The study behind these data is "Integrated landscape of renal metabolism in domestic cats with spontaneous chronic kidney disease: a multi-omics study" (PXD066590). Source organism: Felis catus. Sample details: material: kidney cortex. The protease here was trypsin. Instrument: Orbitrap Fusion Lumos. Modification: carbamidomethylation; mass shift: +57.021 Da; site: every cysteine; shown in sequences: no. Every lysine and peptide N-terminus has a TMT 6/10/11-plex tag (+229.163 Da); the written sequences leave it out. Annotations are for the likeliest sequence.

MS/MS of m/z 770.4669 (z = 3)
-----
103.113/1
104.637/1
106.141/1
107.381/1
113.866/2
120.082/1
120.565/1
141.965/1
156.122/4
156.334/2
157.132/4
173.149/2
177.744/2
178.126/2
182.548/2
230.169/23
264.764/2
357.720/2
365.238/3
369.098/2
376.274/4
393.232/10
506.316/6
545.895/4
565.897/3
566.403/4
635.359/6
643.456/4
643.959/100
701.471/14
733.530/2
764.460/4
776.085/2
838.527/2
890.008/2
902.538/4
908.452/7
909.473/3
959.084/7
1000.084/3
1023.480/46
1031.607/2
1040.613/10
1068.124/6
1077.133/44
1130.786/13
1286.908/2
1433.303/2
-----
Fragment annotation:
m/z 376.274: y(1) +K
m/z 733.530: y(2) +K
m/z 545.895: y(3)^2 +K
m/z 1286.908: y(5) +PV
m/z 643.959: y(5)^2
m/z 701.471: y(6)^2 +D
m/z 902.538: y(10)^2
m/z 959.084: y(11)^2 +L
m/z 393.232: b(1) +Y
m/z 506.316: b(2) +L
m/z 635.359: b(3) +E
m/z 908.452: b(6) +GTD
m/z 1023.480: b(7) +D
m/z 365.238: a(1)
m/z 764.460: parent-H2O^3
m/z 230.169: whole tag
Call: YLEGTDDPVKKK
Conf.: 0.99
Monoisotopic mass: 2308.3814 Da
Precursor error: -1.1 ppm
Cleavages seen: 8 of 11